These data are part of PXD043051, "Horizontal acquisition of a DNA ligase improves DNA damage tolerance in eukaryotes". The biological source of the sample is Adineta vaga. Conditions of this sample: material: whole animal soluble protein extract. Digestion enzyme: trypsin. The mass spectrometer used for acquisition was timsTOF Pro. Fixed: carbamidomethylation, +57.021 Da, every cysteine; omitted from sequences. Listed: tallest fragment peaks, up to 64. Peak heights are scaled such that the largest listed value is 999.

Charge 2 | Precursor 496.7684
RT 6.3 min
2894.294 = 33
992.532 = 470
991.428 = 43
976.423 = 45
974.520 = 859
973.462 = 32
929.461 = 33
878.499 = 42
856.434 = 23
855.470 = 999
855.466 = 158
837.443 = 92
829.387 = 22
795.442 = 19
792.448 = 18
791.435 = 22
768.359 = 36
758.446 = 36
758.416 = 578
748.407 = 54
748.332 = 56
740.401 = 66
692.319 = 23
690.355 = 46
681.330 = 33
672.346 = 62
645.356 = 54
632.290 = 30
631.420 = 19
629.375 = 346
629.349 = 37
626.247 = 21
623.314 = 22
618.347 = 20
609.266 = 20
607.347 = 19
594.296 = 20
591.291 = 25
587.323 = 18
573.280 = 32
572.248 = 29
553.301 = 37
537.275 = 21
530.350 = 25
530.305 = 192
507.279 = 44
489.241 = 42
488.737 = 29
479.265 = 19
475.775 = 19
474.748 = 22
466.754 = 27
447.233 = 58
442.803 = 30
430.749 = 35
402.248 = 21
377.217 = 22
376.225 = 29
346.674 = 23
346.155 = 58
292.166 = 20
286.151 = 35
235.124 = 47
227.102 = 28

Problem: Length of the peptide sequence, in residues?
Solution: It contains 9 residues.

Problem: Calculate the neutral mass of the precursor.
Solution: Applying (m/z − 1.00728) × 2 yields 991.522 Da.

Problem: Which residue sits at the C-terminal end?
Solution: Residue: arginine (R).

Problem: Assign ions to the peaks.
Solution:
ion	m/z
y_3 +VQR	402.248
y_5 +GA	530.305
y_6 +V	629.375
y_7 +E	758.416
y_8 +P	855.470
b_6	591.291
b_7 +V	690.355
y_2-NH3	286.151
y_7-H2O	740.401
b_3-H2O	346.155
b_6-H2O	573.280
b_7-H2O	672.346
prec	992.532
internal PE	227.102
internal PEVGAV	553.301

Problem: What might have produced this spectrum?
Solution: HPEVGAVQR
Assignment confidence: 0.99

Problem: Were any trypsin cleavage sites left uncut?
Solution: Missed cleavages: none.

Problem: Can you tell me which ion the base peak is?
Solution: Ion y_8 is the peak at m/z 855.470: the last 8 residues (PEVGAVQR), charge 1+.

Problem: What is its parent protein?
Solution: Dihydroorotase (EDS130_LOCUS7999, A0A813WY24, Adineta ricciae), residues 2007 to 2015 (shared; other genes: 2).

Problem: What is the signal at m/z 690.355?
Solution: Ion: b_7. m/z: 690.355. Corresponds to the first 7 residues (HPEVGAV), charge 1+.